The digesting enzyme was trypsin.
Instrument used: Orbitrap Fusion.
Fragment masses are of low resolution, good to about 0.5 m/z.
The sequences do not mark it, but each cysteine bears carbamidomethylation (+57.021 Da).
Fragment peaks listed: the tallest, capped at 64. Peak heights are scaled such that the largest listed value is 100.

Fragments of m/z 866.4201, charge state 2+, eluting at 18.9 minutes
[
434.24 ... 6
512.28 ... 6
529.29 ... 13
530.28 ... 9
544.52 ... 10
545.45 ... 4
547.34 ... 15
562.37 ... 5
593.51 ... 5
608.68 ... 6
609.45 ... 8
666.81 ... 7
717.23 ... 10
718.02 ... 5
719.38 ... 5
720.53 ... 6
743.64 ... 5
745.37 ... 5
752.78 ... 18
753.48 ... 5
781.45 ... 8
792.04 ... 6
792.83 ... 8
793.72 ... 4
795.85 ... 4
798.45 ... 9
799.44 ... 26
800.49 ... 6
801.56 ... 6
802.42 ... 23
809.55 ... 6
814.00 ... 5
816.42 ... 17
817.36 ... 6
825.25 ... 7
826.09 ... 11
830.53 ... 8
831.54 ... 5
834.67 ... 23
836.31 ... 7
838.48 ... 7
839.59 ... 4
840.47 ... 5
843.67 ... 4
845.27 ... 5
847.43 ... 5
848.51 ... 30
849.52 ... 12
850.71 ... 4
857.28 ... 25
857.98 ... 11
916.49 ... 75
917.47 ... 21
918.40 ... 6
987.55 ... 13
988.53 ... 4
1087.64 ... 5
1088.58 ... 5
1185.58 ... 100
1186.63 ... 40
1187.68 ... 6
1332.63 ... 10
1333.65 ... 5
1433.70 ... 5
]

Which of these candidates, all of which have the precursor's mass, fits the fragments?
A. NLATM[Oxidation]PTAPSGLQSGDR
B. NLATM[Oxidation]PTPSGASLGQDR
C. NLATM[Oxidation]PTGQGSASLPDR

NLATM[Oxidation]PTAPSGLQSGDR, labeled A.

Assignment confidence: 0.99
Matched peaks: 434.24: y4, 562.37: y5, 916.49: y9, 987.55: y10, 1088.58: y11, 1185.58: y12, 593.51: y12^2+, 1332.63: y13, 666.81: y13^2+, 1433.70: y14, 752.78: y15^2+, 809.55: y16^2+, 547.34: b5, 745.37: b7, 816.42: b8, 802.42: y8-NH3, 529.29: b5-H2O, 798.45: b8-H2O, 799.44: b8-NH3, 857.28: prec-H2O^2+, 800.49: b8-NH3 isotope, 817.36: b8 isotope, 917.47: y9 isotope, 988.53: y10 isotope, 1186.63: y12 isotope, 1333.65: y13 isotope